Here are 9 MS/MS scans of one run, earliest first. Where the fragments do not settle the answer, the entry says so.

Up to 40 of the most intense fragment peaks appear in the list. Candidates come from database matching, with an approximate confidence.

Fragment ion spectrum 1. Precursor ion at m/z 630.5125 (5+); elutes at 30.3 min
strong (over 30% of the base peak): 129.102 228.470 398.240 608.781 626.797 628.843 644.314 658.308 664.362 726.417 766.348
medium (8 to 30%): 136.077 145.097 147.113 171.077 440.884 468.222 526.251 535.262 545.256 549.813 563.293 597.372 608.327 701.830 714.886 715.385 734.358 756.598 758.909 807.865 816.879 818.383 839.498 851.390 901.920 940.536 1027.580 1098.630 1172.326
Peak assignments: 608.781 (b10^2), 766.348 (b13^2), 129.102 (y1-18), 628.843 (y13^2), 398.240 (y4), 658.308 (b11^2), 726.417 (y7), 664.362 (y14^2), 816.879 (b14^2), 839.498 (y8), 1027.580 (y10), 851.390 (b15-18^2), 468.222 (b12^3), 597.372 (y6), 701.830 (b12^2), 1098.630 (y11), 147.113 (y1), 715.385 (y15^2 iso1), 807.865 (b14-18^2), 526.251 (b9-18^2), 535.262 (b9^2), 901.920 (b16-18^2), 714.886 (y15^2), 549.813 (y11^2), 940.536 (y9)
Sequence: QDRNQRPSSM(ox)VSETSTAGTASTLEAKPGPK isolated at M+1 (0.98)
Modified residues: oxidation on M10
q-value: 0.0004

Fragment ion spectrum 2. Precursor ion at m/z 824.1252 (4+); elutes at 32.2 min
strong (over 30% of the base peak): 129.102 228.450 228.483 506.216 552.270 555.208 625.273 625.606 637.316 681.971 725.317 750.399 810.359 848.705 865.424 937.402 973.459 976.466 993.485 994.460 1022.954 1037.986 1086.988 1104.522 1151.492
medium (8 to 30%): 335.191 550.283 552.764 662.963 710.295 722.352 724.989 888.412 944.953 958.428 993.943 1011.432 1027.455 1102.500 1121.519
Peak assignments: 865.424 (y8), 637.316 (y6), 625.606 (b18^3 iso1), 937.402 (b18^2), 750.399 (y7), 1037.986 (b21-98^2), 1086.988 (b21^2), 506.216 (b14^3), 129.102 (y1-18), 993.485 (y9), 552.270 (y10-18^2), 973.459 (b20-98^2), 625.273 (b18^3), 976.466 (y9-17), 681.971 (b20^3), 1104.522 (y10-17), 810.359 (b23^3), 555.208 (b10^2), 848.705 (b24^3), 550.283 (y5), 993.943 (b19^2), 335.191 (y3), 944.953 (b19-98^2), 724.989 (b21^3), 888.412 (b18-98^2), 1011.432 (b10-98), 710.295 (b13^2), 662.963 (b19^3), 552.764 (y10-17^2)
Sequence: DSGSHSQSRS(ph)PGRPTQGALGEQQDLSNTTSK (0.25); or DS(ph)GSHSQSRSPGRPTQGALGEQQDLSNTTSK (0.20); or DSGS(ph)HSQSRSPGRPTQGALGEQQDLSNTTSK (0.15); or DSGSHS(ph)QSRSPGRPTQGALGEQQDLSNTTSK (0.15); or other (0.25)
The peaks do not settle the modification site.

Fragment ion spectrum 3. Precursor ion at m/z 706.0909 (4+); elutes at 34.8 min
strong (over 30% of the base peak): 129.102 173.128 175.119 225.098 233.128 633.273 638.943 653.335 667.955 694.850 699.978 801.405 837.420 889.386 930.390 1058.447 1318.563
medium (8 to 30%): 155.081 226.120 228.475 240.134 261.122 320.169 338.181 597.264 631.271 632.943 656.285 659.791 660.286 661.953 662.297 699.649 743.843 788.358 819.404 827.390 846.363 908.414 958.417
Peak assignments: 653.335 (b7), 837.420 (b9), 694.850 (y14-98^2), 175.119 (y1), 743.843 (y14^2), 819.404 (b9-18)
Sequence: VRGGAPDPSPGATATPGAPAQPSS(ph)PDARR (0.40); or VRGGAPDPSPGATATPGAPAQPS(ph)SPDARR (0.15); or other (0.45)
The peaks do not settle the modification site.

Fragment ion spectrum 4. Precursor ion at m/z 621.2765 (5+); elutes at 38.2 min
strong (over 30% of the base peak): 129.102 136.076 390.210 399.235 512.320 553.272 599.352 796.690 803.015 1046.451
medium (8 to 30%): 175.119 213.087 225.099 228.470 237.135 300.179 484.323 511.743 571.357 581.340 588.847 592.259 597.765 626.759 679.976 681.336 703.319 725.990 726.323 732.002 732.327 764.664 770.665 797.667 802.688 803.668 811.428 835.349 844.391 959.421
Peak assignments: 512.320 (b4), 399.235 (b3), 599.352 (b5), 553.272 (y4), 136.076 (imm Y), 1046.451 (y8), 390.210 (y3), 484.323 (a4), 844.391 (y6), 581.340 (b5-18), 213.087 (internal PD), 835.349 (y20^3), 571.357 (a5), 175.119 (y1), 679.976 (y16^3), 681.336 (y5), 959.421 (y7), 592.259 (y9^2), 225.099 (internal HS), 300.179 (b5^2), 811.428 (b7)
Sequence: RLEISPDSS(ph)PERAHYTHSDYQYSQR (0.65); or RLEISPDS(ph)SPERAHYTHSDYQYSQR (0.15); or RLEISPDSSPERAHYT(ph)HSDYQYSQR (0.05); or other (0.15)
The peaks do not settle the modification site.

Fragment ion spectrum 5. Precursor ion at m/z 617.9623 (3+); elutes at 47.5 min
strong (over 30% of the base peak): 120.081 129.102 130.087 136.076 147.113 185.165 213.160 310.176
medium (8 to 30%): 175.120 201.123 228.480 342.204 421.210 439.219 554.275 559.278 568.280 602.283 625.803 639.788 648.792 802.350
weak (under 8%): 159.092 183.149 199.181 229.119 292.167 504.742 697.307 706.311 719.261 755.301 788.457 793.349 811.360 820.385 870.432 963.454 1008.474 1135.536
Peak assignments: 185.165 (a2), 129.102 (y1-18), 136.076 (imm Y), 147.113 (y1), 310.176 (y2), 213.160 (b2), 130.087 (y1-17), 421.210 (y3-18), 602.283 (y4), 342.204 (b3), 201.123 (internal VE-28), 625.803 (b11^2), 439.219 (y3), 229.119 (internal VE), 811.360 (y13-18^2), 292.167 (y2-18), 697.307 (y11-18^2), 504.742 (b9^2), 706.311 (y11^2), 1008.474 (b9)
Sequence: LVEVDSGRQIEYEYK plus an aluminium ion in place of three protons (+23.958 Da), site not determined (0.90)

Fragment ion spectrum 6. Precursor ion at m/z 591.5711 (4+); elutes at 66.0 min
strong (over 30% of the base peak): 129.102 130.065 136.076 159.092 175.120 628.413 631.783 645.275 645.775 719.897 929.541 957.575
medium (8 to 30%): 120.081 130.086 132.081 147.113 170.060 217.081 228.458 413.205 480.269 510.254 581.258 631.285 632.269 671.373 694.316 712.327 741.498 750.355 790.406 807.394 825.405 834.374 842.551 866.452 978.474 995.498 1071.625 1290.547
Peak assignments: 719.897 (y13^2), 929.541 (y8), 175.120 (y1), 694.316 (b7-18), 510.254 (internal PPSLD), 807.394 (b8-18), 712.327 (b7), 671.373 (y12^2), 480.269 (y13^3), 825.405 (b8), 413.205 (b8^2)
Sequence: HSEISASLVPPSLDPSLTLKDR isolated at M+1 (0.90)
Modified residues: none
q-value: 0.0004

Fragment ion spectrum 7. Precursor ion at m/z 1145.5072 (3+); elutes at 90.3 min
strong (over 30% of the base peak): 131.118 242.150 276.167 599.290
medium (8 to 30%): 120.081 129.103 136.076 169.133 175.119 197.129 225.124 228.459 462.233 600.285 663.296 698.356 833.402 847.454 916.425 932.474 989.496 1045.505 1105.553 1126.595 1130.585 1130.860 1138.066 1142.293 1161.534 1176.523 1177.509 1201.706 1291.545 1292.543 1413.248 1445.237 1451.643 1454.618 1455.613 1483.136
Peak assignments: 242.150 (b2), 276.167 (y2), 599.290 (y5), 225.124 (b2-17), 136.076 (imm Y), 169.133 (internal PV-28), 916.425 (y8), 197.129 (internal PV), 698.356 (y6), 175.119 (y1), 1176.523 (y10), 1292.543 (y11 iso1), 462.233 (y4), 1291.545 (y11), 1455.613 (y12 iso1), 1454.618 (y12)
Sequence: LQIDPVM(ox)AETLQMSQDYYDMESMVHADTR isolated at M+1 (0.50); or LQIDPVMAETLQM(ox)SQDYYDMESMVHADTR isolated at M+1 (0.40); or other (0.10)
The peaks do not settle the modification site.

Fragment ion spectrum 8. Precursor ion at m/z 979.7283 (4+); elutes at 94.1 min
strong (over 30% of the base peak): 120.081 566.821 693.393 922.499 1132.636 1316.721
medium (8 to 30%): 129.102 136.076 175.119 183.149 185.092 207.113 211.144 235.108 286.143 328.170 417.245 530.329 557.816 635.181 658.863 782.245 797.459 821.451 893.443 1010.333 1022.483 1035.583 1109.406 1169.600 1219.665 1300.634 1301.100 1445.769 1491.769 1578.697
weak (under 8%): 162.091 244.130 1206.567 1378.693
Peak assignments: 120.081 (imm F), 1316.721 (y11), 922.499 (y7), 1132.636 (y9), 566.821 (y9^2), 693.393 (y5), 207.113 (a2), 821.451 (y6), 530.329 (y4), 183.149 (internal LP-28), 1035.583 (y8), 235.108 (b2), 175.119 (y1), 1109.406 (b10), 417.245 (y3), 1219.665 (y10), 557.816 (y9-18^2), 658.863 (y11^2), 211.144 (internal LP), 1445.769 (y12), 1169.600 (y19^2), 1578.697 (b14), 185.092 (internal PS), 1010.333 (b9), 136.076 (imm Y), 244.130 (internal DK)
Sequence: FSCVD(-h2o)CEPM(ox)VIDKLPFDKYELEPSPLTQYILER (0.20); or FSCVDCE(-h2o)PM(ox)VIDKLPFDKYELEPSPLTQYILER (0.15); or other (0.65)
The peaks do not settle the modification site.

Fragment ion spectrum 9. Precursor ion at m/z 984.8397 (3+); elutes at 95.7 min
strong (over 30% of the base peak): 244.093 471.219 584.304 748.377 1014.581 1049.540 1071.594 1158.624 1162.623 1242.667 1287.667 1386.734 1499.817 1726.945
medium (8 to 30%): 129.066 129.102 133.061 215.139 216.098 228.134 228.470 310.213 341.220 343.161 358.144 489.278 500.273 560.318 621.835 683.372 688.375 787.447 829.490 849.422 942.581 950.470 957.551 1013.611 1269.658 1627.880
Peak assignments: 1162.623 (y10), 748.377 (y6), 1049.540 (y9), 950.470 (y8), 310.213 (b3-18), 849.422 (y7), 129.102 (y1-18), 942.581 (b8), 1013.611 (b9), 829.490 (b7), 215.139 (b2)
Sequence: LTLLKEMLAGCGAGTCQ(deam)VIVTTPMEMLK (0.50); or LTLLKEMLAGCGAGTCQVIVTTPMEMLK isolated at M+1 (0.35)
Either deamidation, or the instrument picked a heavier isotope.

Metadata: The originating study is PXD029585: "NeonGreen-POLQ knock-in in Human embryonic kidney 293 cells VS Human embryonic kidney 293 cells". Species sampled: Homo sapiens. Experimental condition: strain: HEK-293T; material: nuclear extract; extract: mNeonGreen-Trap immunoprecipitation. Proteins were subjected to digestion with trypsin. For these measurements the instrument was Orbitrap Exploris 480 and fragmentation was done by HCD.